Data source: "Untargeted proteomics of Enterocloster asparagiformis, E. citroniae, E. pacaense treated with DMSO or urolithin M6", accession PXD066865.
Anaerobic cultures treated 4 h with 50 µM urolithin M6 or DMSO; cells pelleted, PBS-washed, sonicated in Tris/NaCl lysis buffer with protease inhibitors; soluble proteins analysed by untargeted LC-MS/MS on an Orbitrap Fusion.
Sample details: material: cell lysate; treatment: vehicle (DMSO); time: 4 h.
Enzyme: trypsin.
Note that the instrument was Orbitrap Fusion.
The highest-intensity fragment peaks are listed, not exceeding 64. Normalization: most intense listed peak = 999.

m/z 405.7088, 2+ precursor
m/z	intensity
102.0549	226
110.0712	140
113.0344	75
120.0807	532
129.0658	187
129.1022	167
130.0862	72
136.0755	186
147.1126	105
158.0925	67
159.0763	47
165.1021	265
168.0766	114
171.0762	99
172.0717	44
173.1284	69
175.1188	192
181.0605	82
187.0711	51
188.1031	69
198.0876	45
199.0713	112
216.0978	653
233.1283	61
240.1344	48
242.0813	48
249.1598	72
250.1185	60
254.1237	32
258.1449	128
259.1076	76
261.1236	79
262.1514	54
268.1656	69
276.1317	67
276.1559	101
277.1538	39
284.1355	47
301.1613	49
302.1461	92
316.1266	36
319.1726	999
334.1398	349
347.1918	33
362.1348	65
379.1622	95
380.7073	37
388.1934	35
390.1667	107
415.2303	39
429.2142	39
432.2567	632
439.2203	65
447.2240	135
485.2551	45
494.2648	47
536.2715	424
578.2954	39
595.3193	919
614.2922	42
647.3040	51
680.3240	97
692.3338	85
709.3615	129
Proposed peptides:
1. TNYLGSR - 99%
Modified residues: none; Molecular formula: C34H55N11O12; Calculated mass: 809.4032 Da; Precursor mass error: -0.1 ppm; Backbone bonds with an ion: 6 of 6; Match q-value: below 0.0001; Organism: [Clostridium] asparagiforme; Order not shown by the fragments: none
Fragment matches: 136.0755 is immonium Y, 158.0925 is y1-NH3, 175.1188 is y1, 188.1031 is a2, 198.0876 is b2-H2O, 199.0713 is b2-NH3, 216.0978 is b2, 240.1344 is internal LGS-H2O, 249.1598 is internal YL-CO, 258.1449 is internal LGS, 262.1514 is y2, 277.1538 is internal YL, 301.1613 is y3-H2O, 302.1461 is y3-NH3, 319.1726 is y3, 362.1348 is b3-NH3, 379.1622 is b3, 415.2303 is y4-NH3, 432.2567 is y4, 578.2954 is y5-NH3, 595.3193 is y5, 692.3338 is y6-NH3, 709.3615 is y6